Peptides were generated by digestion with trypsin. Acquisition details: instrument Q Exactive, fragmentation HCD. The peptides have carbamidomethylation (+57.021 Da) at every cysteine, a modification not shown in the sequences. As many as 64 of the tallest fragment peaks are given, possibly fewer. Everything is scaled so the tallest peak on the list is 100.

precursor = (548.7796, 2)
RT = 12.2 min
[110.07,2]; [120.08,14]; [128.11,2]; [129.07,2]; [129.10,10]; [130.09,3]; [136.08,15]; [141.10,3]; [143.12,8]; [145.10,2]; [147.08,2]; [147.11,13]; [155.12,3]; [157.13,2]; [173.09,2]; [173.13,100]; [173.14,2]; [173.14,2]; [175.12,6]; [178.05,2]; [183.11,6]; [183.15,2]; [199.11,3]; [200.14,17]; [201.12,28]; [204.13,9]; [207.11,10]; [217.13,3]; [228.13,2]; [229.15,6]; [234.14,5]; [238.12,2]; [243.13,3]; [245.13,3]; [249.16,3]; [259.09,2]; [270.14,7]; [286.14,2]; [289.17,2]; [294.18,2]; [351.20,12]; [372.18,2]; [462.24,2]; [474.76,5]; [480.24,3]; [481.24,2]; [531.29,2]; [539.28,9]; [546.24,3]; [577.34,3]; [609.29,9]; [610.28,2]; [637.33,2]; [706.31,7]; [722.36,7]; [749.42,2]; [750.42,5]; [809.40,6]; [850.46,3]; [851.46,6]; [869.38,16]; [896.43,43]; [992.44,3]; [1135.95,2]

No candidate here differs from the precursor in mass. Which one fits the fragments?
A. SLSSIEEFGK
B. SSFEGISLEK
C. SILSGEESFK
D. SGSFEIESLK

Option A: SLSSIEEFGK. The b and y ion matches total 9 for A, 1 for B, 4 for C and 1 for D.

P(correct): 99%
What each peak is: {"a(2)": 173.13, "y(8)": 896.43, "b(2)": 201.12, "imm. F": 120.08, "y(1)": 147.11, "y(3)": 351.20, "y(1)-H2O": 129.10, "y(2)": 204.13, "y(5)": 609.29, "y(6)": 722.36, "b(3)-H2O": 270.14, "y(7)": 809.40, "b(2)-H2O": 183.11, "y(1)-NH3": 130.09, "internal-IE": 243.13, "y(4)": 480.24, "internal-IEE": 372.18, "internal-EE": 259.09, "y(4)-H2O": 462.24}